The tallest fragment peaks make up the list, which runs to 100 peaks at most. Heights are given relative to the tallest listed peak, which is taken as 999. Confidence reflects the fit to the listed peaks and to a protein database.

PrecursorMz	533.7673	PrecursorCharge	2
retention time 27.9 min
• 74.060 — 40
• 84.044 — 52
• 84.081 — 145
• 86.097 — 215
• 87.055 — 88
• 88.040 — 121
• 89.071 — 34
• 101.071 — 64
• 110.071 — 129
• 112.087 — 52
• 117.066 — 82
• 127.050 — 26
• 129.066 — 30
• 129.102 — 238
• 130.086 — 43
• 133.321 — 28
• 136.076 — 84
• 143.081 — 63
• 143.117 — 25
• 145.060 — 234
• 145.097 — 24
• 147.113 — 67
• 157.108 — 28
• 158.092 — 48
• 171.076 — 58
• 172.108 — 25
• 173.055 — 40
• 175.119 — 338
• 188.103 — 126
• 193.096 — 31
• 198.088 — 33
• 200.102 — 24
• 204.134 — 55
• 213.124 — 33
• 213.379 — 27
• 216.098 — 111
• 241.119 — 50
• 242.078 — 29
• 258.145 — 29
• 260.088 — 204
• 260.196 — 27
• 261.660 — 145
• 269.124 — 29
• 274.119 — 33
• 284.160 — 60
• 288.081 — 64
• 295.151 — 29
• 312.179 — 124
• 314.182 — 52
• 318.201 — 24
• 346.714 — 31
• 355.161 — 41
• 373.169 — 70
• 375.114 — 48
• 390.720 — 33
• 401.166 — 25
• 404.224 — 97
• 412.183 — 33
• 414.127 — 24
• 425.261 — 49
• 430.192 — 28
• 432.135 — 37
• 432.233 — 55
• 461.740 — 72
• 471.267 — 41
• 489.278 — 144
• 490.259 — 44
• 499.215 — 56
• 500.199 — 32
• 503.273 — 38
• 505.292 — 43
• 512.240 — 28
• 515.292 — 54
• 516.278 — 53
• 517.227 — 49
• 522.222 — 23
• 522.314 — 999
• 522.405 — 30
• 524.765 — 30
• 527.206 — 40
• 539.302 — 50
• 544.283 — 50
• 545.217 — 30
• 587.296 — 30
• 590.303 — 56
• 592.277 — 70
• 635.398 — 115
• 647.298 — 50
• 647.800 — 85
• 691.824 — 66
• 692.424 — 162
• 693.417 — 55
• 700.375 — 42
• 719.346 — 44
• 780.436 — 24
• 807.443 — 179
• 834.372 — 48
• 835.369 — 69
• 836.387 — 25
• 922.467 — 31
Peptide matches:
- SGDN[Deamidated]GLPIHR (0.99)
Formula: C44H71N15O16; Calculated mass: 1065.5203 Da; Intensity explained: 52%; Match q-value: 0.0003; Neutral mass: 1065.520 Da; Order taken from the database: S1-G2
Peak assignments:
522.314 y4
175.119 y1
145.060 b2
86.097 L/I immonium
260.088 b3
807.443 y7
692.424 y6
110.071 H immonium
312.179 y2
88.040 D immonium
635.398 y5
404.224 y7^2
117.066 a2
461.740 y8^2
288.081 int GDN[Deamidated]
112.087 R-NH3 immonium
517.227 a6
425.261 y3
158.092 y1-NH3
375.114 b4
505.292 y4-NH3
173.055 int GD
527.206 b6-H2O
432.135 b5
922.467 y8
346.714 y6^2
524.765 precursor-H2O^2
545.217 b6
242.078 b3-H2O
295.151 y2-NH3
157.108 y1-H2O
127.050 b2-H2O
401.166 int DN[Deamidated]GL
414.127 b5-H2O
318.201 y5^2

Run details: Sample origin: Maribacter sp. MAR_2009_72. The digesting enzyme was trypsin. For these measurements the instrument was Q Exactive HF and fragmentation was done by HCD.